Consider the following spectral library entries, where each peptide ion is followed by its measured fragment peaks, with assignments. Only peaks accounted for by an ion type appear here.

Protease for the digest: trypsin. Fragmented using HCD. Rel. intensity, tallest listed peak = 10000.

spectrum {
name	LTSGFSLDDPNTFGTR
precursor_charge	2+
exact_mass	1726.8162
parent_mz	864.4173
Product m/z & relative abundance & Annotation \\
120.081 & 4225 & F immonium \\
175.120 & 2462 & y1 \\
187.145 & 1160 & a2 \\
197.129 & 1228 & b2-18 \\
215.140 & 1642 & b2 \\
284.160 & 808 & b3-18 \\
292.132 & 797 & int(SGF) \\
333.191 & 1339 & y3 \\
341.184 & 525 & b4-18 \\
480.263 & 759 & y4 \\
792.403 & 10000 & y7 \\
907.432 & 2256 & y8 \\
1022.459 & 3099 & y9 \\
1135.543 & 1925 & y10 \\
1222.577 & 3497 & y11 \\
1369.650 & 595 & y12 \\
1513.687 & 921 & y14 \\
}
Estimated confidence: 99%